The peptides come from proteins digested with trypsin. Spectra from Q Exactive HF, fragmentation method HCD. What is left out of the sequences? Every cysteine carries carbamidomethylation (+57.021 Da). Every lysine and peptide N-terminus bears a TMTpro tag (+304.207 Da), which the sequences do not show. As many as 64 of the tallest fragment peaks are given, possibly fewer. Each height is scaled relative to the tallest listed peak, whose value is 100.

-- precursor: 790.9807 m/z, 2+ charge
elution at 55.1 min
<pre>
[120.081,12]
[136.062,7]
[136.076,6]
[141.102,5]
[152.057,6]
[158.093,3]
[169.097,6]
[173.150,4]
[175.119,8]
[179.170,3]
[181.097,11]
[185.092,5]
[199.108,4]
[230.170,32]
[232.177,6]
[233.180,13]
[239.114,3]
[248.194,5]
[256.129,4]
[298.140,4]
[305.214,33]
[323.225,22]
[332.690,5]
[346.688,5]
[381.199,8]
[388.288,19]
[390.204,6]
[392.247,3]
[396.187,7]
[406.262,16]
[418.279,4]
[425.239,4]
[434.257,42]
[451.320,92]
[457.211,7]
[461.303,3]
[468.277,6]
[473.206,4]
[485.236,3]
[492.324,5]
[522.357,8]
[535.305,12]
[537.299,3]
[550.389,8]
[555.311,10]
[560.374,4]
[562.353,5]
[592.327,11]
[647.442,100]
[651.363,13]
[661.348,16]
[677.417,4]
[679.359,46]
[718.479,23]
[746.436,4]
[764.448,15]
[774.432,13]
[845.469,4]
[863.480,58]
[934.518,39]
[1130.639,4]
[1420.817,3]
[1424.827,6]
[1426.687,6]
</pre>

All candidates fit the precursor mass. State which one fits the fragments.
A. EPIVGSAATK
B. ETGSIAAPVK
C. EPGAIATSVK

It's B: ETGSIAAPVK. Ion matches (b and y): 3 for A, 11 for B and 4 for C.

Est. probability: 99%
Peak labels: int. AP-CO (141.102), int. AP (169.097), whole tag (305.214), a1 (406.262), b1 (434.257), y1 (451.320), b2 (535.305), y2 (550.389), b3 (592.327), y3 (647.442), a4 (651.363), b4-H2O (661.348), b4 (679.359), y4 (718.479), b5-H2O (774.432), b6-H2O (845.469), b6 (863.480), b7 (934.518), b9 (1130.639)